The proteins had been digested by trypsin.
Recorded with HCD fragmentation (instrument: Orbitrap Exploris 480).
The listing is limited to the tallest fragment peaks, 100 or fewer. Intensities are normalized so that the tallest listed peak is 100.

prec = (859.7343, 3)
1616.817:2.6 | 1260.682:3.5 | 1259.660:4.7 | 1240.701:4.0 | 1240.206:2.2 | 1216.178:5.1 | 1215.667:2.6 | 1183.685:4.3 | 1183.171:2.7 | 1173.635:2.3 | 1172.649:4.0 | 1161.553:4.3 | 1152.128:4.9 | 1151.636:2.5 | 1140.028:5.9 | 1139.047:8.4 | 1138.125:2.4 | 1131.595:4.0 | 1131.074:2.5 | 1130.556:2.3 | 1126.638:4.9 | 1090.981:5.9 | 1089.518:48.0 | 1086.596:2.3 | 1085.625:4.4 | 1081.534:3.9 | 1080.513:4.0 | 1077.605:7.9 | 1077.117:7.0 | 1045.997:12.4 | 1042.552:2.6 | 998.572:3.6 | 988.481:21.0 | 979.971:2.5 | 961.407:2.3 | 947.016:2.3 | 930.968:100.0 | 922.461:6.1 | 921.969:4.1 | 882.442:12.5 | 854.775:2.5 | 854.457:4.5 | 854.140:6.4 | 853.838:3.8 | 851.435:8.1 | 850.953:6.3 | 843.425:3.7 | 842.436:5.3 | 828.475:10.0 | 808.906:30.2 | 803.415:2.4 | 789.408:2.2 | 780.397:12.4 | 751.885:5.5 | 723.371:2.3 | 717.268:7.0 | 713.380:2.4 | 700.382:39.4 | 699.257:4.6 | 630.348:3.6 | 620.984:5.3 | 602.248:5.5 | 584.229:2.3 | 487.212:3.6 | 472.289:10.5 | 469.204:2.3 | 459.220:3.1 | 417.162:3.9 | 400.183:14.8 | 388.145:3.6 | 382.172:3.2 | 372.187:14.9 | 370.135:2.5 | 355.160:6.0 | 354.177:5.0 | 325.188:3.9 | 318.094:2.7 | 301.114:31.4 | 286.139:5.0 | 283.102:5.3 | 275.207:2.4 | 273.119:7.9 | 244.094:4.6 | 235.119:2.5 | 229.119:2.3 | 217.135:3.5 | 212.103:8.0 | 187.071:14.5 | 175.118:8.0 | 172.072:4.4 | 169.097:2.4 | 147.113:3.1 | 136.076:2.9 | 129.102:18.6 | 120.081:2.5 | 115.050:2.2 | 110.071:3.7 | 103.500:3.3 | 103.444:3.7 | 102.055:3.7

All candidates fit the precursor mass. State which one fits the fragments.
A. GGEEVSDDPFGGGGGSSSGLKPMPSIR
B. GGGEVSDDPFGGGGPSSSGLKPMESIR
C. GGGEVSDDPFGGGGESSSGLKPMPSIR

(C)
Matches (b and y ions) = 11 for A, 20 for B and 26 for C.

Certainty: confident, 99%
What each peak is: 930.97 = y19^2+, 1089.52 = y22^2+, 700.38 = y6, 301.11 = b4, 808.91 = y17^2+, 988.48 = y20^2+, 372.19 = a5, 400.18 = b5, 187.07 = int. GE, 882.44 = y18^2+, 1046.00 = y21^2+, 780.40 = y16^2+, 472.29 = y4, 828.48 = y7, 1139.05 = y23^2+, 175.12 = y1, 273.12 = a4, 717.27 = b8, 922.46 = y19-17^2+, 751.89 = y15^2+, 602.25 = b7, 283.10 = b4-18, 286.14 = int. GEV, 244.09 = int. GGE, 699.26 = b8-18, 172.07 = b3, 1085.63 = y10, 921.97 = y19-18^2+, 1080.51 = y22-18^2+, 1172.65 = y11, 417.16 = int. VSDD, 102.06 = imm E, 487.21 = b6, 630.35 = y12^2+, 998.57 = y9, 382.17 = b5-18, 459.22 = a6, 318.09 = int. SDD, 1616.82 = y17, 979.97 = y20-17^2+, 120.08 = imm F, 229.12 = int. EV, 723.37 = y14^2+, 469.20 = b6-18, 584.23 = b7-18, 115.05 = b2